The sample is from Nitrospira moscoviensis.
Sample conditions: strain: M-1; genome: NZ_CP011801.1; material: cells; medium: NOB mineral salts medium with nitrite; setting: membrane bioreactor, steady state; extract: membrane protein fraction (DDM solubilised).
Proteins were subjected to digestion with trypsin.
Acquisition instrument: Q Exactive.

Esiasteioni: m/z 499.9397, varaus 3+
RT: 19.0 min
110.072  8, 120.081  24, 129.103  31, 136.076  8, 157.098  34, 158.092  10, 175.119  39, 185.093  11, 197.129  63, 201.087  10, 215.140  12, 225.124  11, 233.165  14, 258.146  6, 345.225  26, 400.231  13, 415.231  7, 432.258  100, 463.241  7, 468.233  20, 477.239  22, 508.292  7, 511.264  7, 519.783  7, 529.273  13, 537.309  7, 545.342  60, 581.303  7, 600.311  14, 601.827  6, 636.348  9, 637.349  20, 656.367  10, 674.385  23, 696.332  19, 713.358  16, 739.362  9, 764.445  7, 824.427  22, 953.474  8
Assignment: [Gln->pyro-Glu]-QLAERDKELSGLR (prob. 99%)
Modified residues: cyclisation to pyroglutamate on the N-terminus | Elemental formula: C63H108N20O22 | Calculated monoisotopic mass: 1496.7947 Da | Explained intensity: 69% | Bond coverage: 10 of 12
Fragment assignments: 158.092 y1-NH3; 175.119 y1; 197.129 a2; 201.087 int. AE; 225.124 b2; 258.146 int. KE; 345.225 y3; 400.231 int. RDK; 415.231 y4-NH3; 432.258 y4; 468.233 b8-H2O++; 477.239 b8++; 529.273 int. ERDK; 537.309 y9++; 545.342 y5; 581.303 b5; 601.827 y10++; 637.349 y11++; 674.385 y6; 696.332 b6; 824.427 b7; 953.474 b8